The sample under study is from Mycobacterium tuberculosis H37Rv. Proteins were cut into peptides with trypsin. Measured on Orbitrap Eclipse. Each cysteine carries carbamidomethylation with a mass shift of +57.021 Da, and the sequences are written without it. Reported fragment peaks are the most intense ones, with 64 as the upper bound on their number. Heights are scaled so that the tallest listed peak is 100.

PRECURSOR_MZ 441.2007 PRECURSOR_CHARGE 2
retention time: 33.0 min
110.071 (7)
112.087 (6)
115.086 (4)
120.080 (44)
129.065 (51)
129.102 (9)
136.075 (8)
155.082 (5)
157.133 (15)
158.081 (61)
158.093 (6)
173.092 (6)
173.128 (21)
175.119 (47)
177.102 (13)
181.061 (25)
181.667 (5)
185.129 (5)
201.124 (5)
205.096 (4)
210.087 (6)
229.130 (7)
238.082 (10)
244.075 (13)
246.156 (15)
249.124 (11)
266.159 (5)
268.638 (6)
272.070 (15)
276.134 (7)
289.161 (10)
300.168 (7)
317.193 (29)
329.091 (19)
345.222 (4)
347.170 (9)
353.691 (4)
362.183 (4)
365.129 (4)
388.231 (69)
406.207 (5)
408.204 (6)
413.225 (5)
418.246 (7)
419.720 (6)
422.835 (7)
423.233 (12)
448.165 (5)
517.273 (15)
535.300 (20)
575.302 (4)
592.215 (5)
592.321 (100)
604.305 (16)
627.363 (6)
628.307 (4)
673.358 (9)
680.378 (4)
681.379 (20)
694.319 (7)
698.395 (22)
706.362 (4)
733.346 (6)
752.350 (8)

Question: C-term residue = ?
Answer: R = arginine.

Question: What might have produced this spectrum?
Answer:
- ECGFAAAR: 0.99

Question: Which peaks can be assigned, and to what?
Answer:
y1: 175.119
y2: 246.156
y3: 317.193
y4: 388.231
y5: 535.300
y6: 592.321
y7: 752.350
y1-NH3: 158.093
y2-NH3: 229.130
y3-NH3: 300.168
b2-H2O: 272.070
b3-H2O: 329.091
int GF-CO: 177.102
int GF: 205.096
int GFA: 276.134
int GFAA: 347.170
int CGF: 365.129
R-NH3 immonium: 112.087
F immonium: 120.080